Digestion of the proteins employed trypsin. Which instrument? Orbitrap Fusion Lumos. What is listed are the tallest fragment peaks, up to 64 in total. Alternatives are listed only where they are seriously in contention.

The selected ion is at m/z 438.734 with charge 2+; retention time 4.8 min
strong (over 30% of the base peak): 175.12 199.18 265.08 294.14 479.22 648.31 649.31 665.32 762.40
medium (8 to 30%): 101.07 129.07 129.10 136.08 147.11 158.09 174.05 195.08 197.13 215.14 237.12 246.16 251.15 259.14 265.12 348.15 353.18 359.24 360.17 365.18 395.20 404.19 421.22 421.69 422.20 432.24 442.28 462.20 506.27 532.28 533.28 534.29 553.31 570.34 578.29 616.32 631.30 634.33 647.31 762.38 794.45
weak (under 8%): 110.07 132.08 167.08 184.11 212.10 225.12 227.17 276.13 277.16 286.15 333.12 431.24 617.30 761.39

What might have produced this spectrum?
EIQM(ox)LAR
Confidence: 90%
Lower-ranked matches: none found

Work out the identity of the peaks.
y1 = 175.12; y5-CH4SO = 570.34; a2 = 215.14; y3 = 359.24; y2 = 246.16; y4-CH4SO = 442.28; y4 = 506.27; y1-NH3 = 158.09; y5 = 634.33; b3-H2O = 353.18; immonium Q = 101.07; y5-NH3 = 617.30; b2-H2O = 225.12

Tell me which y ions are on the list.
y1, y2, y3, y4 and y5.